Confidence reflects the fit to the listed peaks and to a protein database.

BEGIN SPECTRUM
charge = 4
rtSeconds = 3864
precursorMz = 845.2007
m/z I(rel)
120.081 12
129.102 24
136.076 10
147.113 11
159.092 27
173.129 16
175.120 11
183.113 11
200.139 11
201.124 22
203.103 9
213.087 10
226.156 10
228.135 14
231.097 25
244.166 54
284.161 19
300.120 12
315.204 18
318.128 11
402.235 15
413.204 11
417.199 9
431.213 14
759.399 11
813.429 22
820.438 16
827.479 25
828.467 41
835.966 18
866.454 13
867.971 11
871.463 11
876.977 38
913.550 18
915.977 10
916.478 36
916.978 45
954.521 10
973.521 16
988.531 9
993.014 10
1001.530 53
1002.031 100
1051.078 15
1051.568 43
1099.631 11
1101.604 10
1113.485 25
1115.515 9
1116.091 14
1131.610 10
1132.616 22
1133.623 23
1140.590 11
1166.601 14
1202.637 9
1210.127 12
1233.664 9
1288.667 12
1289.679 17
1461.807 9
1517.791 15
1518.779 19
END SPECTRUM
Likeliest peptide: REAVEASKPKDVDLTLPGWGEWGGVGLKPSAK (0.60)
Neutral mass: 3376.774 Da
Identified fragments: y1-H2O at 129.10 | y1 at 147.11 | immonium W at 159.09 | y2-H2O at 200.14 | y2-NH3 at 201.12 | y4 at 402.24 | y16++ at 813.43 | b15++ at 820.44 | b16-H2O++ at 867.97 | b8 at 871.46 | b16++ at 876.98 | y10 at 913.55 | y11 at 1099.63

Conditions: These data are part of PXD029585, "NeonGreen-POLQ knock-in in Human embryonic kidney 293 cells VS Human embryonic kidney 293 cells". Species: Homo sapiens. Sample conditions: strain: HEK-293T; material: nuclear extract; extract: mNeonGreen-Trap immunoprecipitation. Digestion enzyme: trypsin. Which instrument and fragmentation? Orbitrap Exploris 480 and HCD.